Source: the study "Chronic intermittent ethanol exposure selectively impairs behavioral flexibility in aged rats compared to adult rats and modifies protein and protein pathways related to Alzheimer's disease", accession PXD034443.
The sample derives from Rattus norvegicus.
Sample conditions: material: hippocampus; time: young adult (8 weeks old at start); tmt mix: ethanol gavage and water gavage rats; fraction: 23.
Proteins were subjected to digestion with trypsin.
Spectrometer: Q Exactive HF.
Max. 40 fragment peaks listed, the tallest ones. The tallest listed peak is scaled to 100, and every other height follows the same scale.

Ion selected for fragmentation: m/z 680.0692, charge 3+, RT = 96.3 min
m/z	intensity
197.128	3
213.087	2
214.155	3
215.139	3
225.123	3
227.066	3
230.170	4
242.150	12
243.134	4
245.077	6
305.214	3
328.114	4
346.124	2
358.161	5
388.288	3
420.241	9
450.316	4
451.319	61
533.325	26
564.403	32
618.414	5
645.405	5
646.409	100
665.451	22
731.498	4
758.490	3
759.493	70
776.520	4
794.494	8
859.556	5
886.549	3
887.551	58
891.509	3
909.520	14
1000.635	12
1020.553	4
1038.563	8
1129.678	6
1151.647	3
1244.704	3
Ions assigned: 646.41 (b3) | 759.49 (b4) | 451.32 (y1) | 887.55 (b5) | 564.40 (y2) | 533.33 (b2) | 665.45 (y3) | 909.52 (y5) | 242.15 (internal-LQ) | 1000.64 (b6) | 420.24 (b1) | 1038.56 (y6) | 794.49 (y4) | 245.08 (internal-ED) | 1129.68 (b7) | 618.41 (a3) | 358.16 (internal-LED) | 859.56 (a5) | 1020.55 (y6-H2O) | 328.11 (internal-DET-H2O) | 731.50 (a4) | 243.13 (internal-LE) | 891.51 (y5-H2O) | 305.21 (tag ion) | 215.14 (internal-TL) | 1151.65 (y7) | 214.16 (internal-LQ-CO) | 197.13 (internal-TL-H2O) | 227.07 (internal-ED-H2O) | 225.12 (internal-LE-H2O) | 1244.70 (b8) | 346.12 (internal-DET)
Interpretation: (+304.21)-DLLLQLEDETLK(+304.21) (almost certain)
Modifications: a TMTpro tag on the N-terminus and a TMTpro tag on K12; Chemical formula: C79[13C]14H158N16[15N]4O29; Theoretical neutral mass: 2037.1855 Da; Precursor mass error: +0.1 ppm; Share of listed intensity explained: 95%; Backbone bonds with an ion: 11 of 11; Protein: Amyloid beta precursor protein binding family B member 1 (Apbb1, P46933); Measured neutral mass: 2037.186 Da; Residues the ladder does not order: none